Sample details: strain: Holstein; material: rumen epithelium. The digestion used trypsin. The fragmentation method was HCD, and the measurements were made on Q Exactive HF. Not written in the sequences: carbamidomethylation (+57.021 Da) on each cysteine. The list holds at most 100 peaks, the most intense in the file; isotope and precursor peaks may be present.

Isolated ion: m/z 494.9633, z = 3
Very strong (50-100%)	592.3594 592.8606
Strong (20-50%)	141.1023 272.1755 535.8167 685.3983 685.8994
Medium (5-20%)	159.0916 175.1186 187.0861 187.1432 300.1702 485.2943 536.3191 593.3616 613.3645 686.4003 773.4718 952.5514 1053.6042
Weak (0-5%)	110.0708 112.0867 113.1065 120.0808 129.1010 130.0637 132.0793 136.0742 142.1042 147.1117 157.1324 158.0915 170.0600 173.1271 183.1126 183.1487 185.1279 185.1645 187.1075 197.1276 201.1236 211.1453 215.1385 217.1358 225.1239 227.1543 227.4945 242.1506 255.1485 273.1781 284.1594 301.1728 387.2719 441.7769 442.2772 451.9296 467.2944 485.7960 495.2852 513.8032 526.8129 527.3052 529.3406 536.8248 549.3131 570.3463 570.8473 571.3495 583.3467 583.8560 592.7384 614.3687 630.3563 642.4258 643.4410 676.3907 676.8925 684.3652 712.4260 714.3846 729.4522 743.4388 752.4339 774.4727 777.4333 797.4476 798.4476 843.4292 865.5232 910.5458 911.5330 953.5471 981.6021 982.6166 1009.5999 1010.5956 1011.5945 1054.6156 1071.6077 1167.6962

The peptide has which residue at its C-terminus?
Arginine, symbol R.

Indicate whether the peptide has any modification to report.
No.

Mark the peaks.
112.0867 (R-NH3 immonium), 158.0915 (y1-NH3), 159.0916 (W immonium), 173.1271 (int(SL-CO)), 175.1186 (y1), 183.1126 (int(SL-H2O)), 187.1432 (int(LT-CO)), 197.1276 (int(LT-H2O)), 201.1236 (int(SL)), 215.1385 (int(LT)), 272.1755 (a2), 273.1781 (a2 isotope), 300.1702 (b2), 301.1728 (b2 isotope), 387.2719 (y3), 441.7769 (y7^2), 442.2772 (y7^2 isotope), 485.2943 (y8^2), 485.7960 (y8^2 isotope), 526.8129 (y9-H2O^2), 527.3052 (y9-NH3^2), 535.8167 (y9^2), 536.3191 (y9^2 isotope), 536.8248 (y9^2 2nd isotope), 592.3594 (y10^2), 592.8606 (y10^2 isotope), 593.3616 (y10^2 2nd isotope), 613.3645 (y5), 614.3687 (y5 isotope), 676.3907 (y11-H2O^2), 676.8925 (y11-NH3^2), 685.3983 (y11^2), 685.8994 (y11^2 isotope), 686.4003 (y11^2 2nd isotope), 752.4339 (y6-NH3), 865.5232 (y7-NH3), 952.5514 (y8-NH3), 953.5471 (y8-NH3 isotope), 1053.6042 (y9-NH3), 1054.6156 (y9-NH3 isotope)

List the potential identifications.
LWLTSLRPELVR
How sure: near certain, 99%